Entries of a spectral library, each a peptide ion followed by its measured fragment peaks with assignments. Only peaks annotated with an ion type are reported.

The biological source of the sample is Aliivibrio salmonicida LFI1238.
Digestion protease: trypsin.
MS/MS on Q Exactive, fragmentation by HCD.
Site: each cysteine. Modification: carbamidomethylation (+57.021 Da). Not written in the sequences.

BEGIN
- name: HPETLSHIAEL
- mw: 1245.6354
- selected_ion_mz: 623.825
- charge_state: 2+
86.097  54 <immonium L/I>
102.055  4 <immonium E>
110.072  100 <immonium H>
173.092  5 <int(AE-28)>
185.128  4 <int(IA)>
199.108  4 <int(PE-28)>
201.087  11 <int(AE)>
227.102  5 <int(PE)>
235.119  16 <b(2)>
243.134  7 <y(2)-18>
346.151  4 <b(3)-18>
392.690  14 <b(7)-18^2>
401.695  20 <b(7)^2>
449.231  4 <b(8)-18^2>
458.238  6 <b(8)^2>
484.750  4 <b(9)-18^2>
493.756  6 <b(9)^2>
549.272  4 <b(10)-18^2>
558.278  4 <b(10)^2>
647.314  7 <b(6)-18>
665.324  8 <b(6)>
784.371  6 <b(7)-18>
802.383  6 <b(7)>
END
Est. probability: 99%

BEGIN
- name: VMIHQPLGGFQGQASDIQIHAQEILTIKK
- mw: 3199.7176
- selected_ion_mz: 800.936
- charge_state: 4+
231.116  17 <b(2)>
242.150  18 <int(IQ)>
251.150  17 <int(IH)>
266.124  30 <int(HQ)>
275.208  60 <y(2)>
276.134  22 <int(FQ)>
379.209  21 <int(IHQ)>
481.259  26 <b(4)>
489.339  24 <y(4)>
510.250  14 <int(MIHQ)>
590.857  16 <y(10)^2>
602.423  16 <y(5)>
609.318  100 <b(5)>
767.969  19 <y(13)^2>
768.470  22 <y(13)^2 iso1>
819.458  54 <b(7)>
868.999  46 <y(15)^2>
876.477  19 <b(8)>
904.518  50 <y(16)^2>
933.498  82 <b(9)>
960.042  13 <y(17)-17^2>
988.549  14 <y(18)-17^2>
997.058  43 <y(18)^2>
1043.648  29 <y(9)>
1052.572  27 <y(19)-17^2>
1080.567  44 <b(10)>
1180.706  58 <y(10)>
1208.624  15 <b(11)>
1234.617  16 <b(23)-18^2>
1293.791  22 <y(11)>
END
Est. probability: 99%

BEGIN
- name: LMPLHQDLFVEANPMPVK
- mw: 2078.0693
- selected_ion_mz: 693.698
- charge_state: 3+
147.113  31 <y(1)>
169.133  100 <int(PV-28)>
183.149  9 <int(PL-28)>
197.128  15 <int(PV)>
201.123  14 <int(DL-28)>
211.144  5 <int(PL)>
217.137  55 <a(2)>
229.101  6 <int(MP)>
229.118  16 <int(DL)>
244.093  6 <int(QD)>
245.132  13 <b(2)>
246.181  7 <y(2)>
266.125  9 <int(HQ)>
297.119  7 <int(EAN-18)>
300.155  8 <int(VEA)>
315.130  5 <int(EAN)>
343.234  81 <y(3)>
348.203  10 <int(PLH)>
357.177  10 <int(QDL)>
381.152  8 <int(HQD)>
474.274  6 <y(4)>
476.261  7 <int(PLHQ)>
571.327  38 <y(5)>
591.288  22 <int(PLHQD)>
685.369  15 <y(6)>
704.372  23 <int(PLHQDL)>
756.407  25 <y(7)>
812.911  6 <y(14)^2>
835.411  11 <b(7)>
885.449  35 <y(8)>
917.979  7 <y(16)^2>
948.496  16 <b(8)>
984.517  19 <y(9)>
1095.565  17 <b(9)>
1131.588  9 <y(10)>
END
Est. probability: 99%